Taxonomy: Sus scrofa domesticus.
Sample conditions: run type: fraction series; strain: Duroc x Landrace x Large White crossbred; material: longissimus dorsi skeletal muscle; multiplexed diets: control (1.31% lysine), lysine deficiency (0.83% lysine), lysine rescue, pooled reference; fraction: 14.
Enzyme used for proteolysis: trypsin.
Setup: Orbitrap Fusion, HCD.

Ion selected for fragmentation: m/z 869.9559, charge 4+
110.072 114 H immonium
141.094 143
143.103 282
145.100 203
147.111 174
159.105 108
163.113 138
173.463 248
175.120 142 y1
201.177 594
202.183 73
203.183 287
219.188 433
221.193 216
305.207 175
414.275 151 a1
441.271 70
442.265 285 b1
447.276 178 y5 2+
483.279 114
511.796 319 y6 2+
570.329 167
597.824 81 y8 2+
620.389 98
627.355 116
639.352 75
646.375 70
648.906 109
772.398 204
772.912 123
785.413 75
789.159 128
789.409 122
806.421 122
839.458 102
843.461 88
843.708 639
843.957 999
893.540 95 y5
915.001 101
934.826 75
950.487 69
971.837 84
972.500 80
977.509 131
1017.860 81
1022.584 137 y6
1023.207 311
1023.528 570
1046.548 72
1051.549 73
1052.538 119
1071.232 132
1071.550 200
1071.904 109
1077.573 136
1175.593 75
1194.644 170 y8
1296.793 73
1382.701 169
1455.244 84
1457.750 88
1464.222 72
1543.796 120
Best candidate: [iTRAQ8plex]-HPGIM[Oxidation]VGM[Oxidation]DQK[iTRAQ8plex]DAYVGDEAQSK[iTRAQ8plex]R
Estimated confidence: 50%
Also possible: nothing close
Observed mass: 3475.794 Da